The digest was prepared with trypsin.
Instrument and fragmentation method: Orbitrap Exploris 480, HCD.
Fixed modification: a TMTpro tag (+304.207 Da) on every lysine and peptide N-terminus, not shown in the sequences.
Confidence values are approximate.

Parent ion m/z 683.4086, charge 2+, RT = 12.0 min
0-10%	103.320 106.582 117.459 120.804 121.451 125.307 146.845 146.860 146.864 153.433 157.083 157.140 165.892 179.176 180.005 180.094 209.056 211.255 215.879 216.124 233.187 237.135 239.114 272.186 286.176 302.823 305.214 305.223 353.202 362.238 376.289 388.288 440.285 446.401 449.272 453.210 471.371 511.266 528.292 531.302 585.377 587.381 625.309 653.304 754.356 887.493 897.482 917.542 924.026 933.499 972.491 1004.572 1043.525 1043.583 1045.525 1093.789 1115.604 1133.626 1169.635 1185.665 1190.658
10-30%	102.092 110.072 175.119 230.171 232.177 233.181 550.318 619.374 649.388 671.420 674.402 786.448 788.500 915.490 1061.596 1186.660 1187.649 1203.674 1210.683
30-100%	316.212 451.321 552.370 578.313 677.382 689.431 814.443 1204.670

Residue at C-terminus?
Lysine [K].

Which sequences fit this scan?
  GSEVHTK | 0.99

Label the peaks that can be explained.
y(1) = 451.321; y(2) = 552.370; y(3) = 689.431; y(4) = 788.500; y(5) = 917.542; y(6) = 1004.572; b(1) = 362.238; b(2) = 449.272; b(3) = 578.313; b(4) = 677.382; b(5) = 814.443; b(6) = 915.490; y(3)-H2O = 671.420; b(6)-H2O = 897.482; a(3) = 550.318; a(4) = 649.388; a(5) = 786.448; a(6) = 887.493; parent-H2O^2 = 674.402; int(SEVH) = 453.210; imm. H = 110.072; intact tag = 305.214

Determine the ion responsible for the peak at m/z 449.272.
The identity of the m/z 449.272 peak is b(2): the first 2 residues (GS), charge 1+.

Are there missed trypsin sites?
None.

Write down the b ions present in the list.
b1, b2, b3, b4, b5 and b6.

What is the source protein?
Desmin (Des, P31001), residues 436 to 442.